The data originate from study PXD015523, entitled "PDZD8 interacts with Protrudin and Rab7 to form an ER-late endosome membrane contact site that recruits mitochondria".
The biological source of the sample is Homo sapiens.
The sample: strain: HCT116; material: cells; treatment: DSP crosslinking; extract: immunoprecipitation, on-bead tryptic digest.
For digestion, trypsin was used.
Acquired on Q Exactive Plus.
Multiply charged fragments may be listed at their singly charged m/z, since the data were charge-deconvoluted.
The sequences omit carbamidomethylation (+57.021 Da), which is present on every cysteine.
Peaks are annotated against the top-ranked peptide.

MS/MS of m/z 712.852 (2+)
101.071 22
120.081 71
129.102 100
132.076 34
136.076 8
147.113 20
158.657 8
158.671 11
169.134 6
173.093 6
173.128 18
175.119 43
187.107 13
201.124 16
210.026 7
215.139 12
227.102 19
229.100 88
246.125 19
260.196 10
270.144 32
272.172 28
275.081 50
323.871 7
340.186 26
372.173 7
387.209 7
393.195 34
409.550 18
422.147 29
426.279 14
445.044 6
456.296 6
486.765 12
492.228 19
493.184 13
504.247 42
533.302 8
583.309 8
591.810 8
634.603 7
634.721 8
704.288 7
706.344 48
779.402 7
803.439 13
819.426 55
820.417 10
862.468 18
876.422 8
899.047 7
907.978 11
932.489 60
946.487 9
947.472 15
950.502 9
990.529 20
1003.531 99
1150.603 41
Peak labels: 129.102 y1-H2O, 1003.531 y9, 120.081 immonium F, 819.426 y7, 275.081 b2, 706.344 y6, 504.247 y4, 1150.603 y10, 422.147 b3, 147.113 y1, 492.228 internal CFAL, 493.184 b4
ID: NCFALLTTPEMK, probability 0.99
Formula: C62H101N15O19S2
Calculated monoisotopic mass: 1423.6840 Da
Intensity explained: 43%
Bonds covered: 7 of 11
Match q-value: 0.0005
Protein: Intermembrane lipid transfer protein VPS13D (VPS13D, Q5THJ4)
Position in protein: 896-907
Protein's organism: Homo sapiens
Residues the ladder does not order: N1-C2, P9-M11